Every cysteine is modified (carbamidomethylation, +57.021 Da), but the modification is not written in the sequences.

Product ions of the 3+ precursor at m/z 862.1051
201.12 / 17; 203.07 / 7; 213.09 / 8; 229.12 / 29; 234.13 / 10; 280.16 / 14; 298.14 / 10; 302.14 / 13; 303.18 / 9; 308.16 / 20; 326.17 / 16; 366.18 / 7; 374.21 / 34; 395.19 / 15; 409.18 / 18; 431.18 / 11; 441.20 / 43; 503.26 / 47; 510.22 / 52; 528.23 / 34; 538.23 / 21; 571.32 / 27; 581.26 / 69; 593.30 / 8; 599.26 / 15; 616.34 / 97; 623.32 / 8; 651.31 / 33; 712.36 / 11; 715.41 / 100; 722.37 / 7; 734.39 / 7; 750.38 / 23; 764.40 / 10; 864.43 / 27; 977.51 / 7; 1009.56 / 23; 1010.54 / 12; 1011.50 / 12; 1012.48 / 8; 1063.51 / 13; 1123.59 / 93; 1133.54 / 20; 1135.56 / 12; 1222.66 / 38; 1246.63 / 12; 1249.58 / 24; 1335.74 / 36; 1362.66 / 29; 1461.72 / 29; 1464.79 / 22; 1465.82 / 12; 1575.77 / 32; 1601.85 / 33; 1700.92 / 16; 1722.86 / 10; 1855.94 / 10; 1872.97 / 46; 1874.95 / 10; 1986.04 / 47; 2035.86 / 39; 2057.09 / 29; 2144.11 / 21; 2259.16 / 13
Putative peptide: [-17.0265]-QTLDSAIGDVHELVNFFVIEAQR
ID confidence: near certain, 99%
Runners-up: none close
Modifications: cyclisation to pyroglutamate on the N-terminus
Error: -1.3 ppm
Intensity explained: 75%
Bonds covered: 19 of 22
Protein match: Reticulon-like protein (SMACR_00989, A0A8S8ZN34)
Location: 168-190
Measured neutral mass: 2583.293 Da
Residues the ladder does not order: Q1-T2, G8-D9, Q22-R23
Peak assignments: {"y6": 715.41, "y5": 616.34, "y9": 1123.59, "b6-H2O": 581.26, "b5-H2O": 510.22, "y17": 1986.04, "y4": 503.26, "y16": 1872.97, "b4": 441.20, "y10": 1222.66, "y11": 1335.74, "y3": 374.21, "b5": 528.23, "y13": 1601.85, "b15": 1575.77, "b14": 1461.72, "int(LD)": 229.12, "y18": 2057.09, "b13": 1362.66, "b12": 1249.58, "y8": 1009.56, "y12": 1464.79, "y19": 2144.11, "b3-H2O": 308.16, "int(GDVH)": 409.18, "int(LD-CO)": 201.12, "b3": 326.17, "y14": 1700.92, "b6": 599.26, "y20": 2259.16, "b7": 712.36, "y16-NH3": 1855.94, "b16": 1722.86, "y2": 303.18, "b2": 213.09, "b14-H2O^2": 722.37, "int(VHE)": 366.18, "int(DS)": 203.07}

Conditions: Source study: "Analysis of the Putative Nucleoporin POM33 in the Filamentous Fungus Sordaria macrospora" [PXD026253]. Material from Sordaria macrospora was analysed. Sample conditions: material: mycelium; medium: biomalt maize medium (BMM), liquid; time: 3 days growth; extract: anti-TagRFP-T pulldown, in-gel tryptic digest. The protease here was trypsin. The measurements were made on Q Exactive HF. Fragments with a clear isotope pattern were recalculated as singly charged ions.